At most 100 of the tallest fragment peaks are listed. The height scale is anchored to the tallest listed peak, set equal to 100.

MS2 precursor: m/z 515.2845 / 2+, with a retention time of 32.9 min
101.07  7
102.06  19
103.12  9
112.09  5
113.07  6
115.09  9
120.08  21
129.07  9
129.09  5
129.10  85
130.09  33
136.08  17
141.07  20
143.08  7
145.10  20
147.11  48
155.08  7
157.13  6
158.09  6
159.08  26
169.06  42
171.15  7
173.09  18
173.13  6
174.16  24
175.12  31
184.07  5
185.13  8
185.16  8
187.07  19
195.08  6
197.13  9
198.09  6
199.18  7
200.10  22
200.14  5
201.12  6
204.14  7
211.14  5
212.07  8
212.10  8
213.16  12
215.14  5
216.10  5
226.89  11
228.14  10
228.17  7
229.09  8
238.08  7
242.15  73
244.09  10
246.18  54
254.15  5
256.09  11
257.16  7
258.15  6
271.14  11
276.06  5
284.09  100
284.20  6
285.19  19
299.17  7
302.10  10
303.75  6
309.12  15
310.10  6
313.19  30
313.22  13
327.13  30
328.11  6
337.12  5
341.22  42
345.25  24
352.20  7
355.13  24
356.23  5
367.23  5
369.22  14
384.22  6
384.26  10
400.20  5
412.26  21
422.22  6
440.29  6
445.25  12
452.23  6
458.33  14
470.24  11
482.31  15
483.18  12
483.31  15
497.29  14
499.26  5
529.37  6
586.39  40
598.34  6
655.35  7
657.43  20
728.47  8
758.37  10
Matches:
- EGDAAGALVVK	very strong
Mass error: +4.1 ppm
Share of listed intensity explained: 52%
Bond coverage: 9 of 10
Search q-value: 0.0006
What each peak is: 102.06 (a1) | 129.10 (y1-18) | 130.09 (y1-17) | 147.11 (y1) | 159.08 (a2) | 169.06 (b2-18) | 187.07 (b2) | 200.10 (int. AAG) | 228.17 (y2-18) | 242.15 (int. GAL) | 244.09 (int. GDA) | 246.18 (y2) | 271.14 (int. AAGA) | 284.09 (b3-18) | 284.20 (int. ALV) | 302.10 (b3) | 313.19 (int. AGAL) | 341.22 (int. GALV) | 345.25 (y3) | 355.13 (b4-18) | 458.33 (y4) | 483.18 (b6-18) | 529.37 (y5) | 586.39 (y6) | 657.43 (y7) | 728.47 (y8)

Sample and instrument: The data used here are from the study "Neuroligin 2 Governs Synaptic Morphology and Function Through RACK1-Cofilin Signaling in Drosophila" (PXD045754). The sample was prepared from Drosophila melanogaster. Digestion was done with trypsin. The instrument in this experiment was Q Exactive; ions were fragmented by HCD.